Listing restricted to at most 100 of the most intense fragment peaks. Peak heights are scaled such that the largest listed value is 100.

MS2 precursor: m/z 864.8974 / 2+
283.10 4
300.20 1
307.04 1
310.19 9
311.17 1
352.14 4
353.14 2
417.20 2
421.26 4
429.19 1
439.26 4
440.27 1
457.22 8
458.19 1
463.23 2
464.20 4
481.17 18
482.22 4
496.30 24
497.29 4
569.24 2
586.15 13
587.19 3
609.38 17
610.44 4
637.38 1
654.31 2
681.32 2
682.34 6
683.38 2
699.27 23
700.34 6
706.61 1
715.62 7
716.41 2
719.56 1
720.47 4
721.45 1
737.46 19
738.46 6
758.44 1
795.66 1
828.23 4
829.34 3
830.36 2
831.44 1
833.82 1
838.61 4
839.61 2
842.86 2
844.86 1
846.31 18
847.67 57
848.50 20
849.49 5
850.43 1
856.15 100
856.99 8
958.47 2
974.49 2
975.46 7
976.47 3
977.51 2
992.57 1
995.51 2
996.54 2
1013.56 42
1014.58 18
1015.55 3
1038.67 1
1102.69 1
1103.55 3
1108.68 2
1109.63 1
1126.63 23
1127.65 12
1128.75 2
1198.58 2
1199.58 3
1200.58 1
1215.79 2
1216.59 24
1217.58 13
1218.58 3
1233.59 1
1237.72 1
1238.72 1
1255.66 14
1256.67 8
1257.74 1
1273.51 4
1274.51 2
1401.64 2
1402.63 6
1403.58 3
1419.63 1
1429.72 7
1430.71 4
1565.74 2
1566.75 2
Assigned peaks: parent-18^2 856.15, y8 1013.56, y4 496.30, b9-17 1216.59, b5-17 699.27, y9 1126.63, y6 737.46, y8 13C 1014.58, b6-17 846.31, y5 609.38, y10 1255.66, b9-17 13C 1217.58, b4-17 586.15, y9 13C 1127.65, y2 310.19, y10 13C 1256.67, b3-17 457.22, b7-17 975.46, y11 1429.72, y11^2 715.62, b5-17 13C 700.34, b11-17 1402.63, y6 13C 738.46, y11 13C 1430.71, y3 439.26, b10-17 1273.51, y6-17 720.47, y4 13C 497.29, y3-18 421.26, y5 13C 610.44, b2-17 283.10, b4-17 13C 587.19, b7-17 13C 976.47, b8-17 1103.55, b11-17 13C 1403.58, b10-17 13C 1274.51, b7-18 974.49, y8-18 995.51, b12-17 1565.74, b12-17 13C 1566.75, y3 13C 440.27, y6-17 13C 721.45, b3-17 13C 458.19
Shortlist:
- (+57.02)-QNC(+71.04)ELFEQLGEYK (45%)
- something else (55%)

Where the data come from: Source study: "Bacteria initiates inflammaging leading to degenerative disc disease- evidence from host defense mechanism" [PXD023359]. Source organism: Homo sapiens. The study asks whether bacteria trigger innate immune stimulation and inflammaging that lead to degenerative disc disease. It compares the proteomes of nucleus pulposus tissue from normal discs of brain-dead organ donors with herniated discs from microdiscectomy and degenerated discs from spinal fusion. Conditions of this sample: clinical group: degenerated disc. enzyme=trypsin. Fragmentation: CID; instrument: LTQ Orbitrap Velos. MS2 resolution: low (0.5 m/z tolerance).